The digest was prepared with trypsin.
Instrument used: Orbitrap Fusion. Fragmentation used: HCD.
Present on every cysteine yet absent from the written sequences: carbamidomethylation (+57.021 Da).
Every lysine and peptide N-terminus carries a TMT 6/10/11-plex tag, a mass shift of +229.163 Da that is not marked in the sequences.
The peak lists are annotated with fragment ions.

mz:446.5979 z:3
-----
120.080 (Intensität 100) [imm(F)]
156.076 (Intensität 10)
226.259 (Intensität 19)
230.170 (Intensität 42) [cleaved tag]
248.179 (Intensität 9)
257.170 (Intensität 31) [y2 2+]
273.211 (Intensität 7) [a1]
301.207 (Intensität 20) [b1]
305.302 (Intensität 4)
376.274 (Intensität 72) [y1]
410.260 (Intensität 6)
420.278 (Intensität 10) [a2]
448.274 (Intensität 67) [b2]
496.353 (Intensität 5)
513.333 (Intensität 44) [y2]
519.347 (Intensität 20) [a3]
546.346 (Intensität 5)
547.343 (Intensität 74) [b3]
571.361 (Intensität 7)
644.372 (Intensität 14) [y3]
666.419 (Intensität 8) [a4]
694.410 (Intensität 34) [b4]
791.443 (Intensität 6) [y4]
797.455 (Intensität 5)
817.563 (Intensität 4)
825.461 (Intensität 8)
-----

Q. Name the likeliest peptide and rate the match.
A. AFVFMHK
Reliability: 0.99

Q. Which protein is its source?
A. Pre-mRNA-splicing factor SYF1 (XAB2, Q9HCS7), residues 102 to 108.

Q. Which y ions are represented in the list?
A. y1, y2, y3 and y4.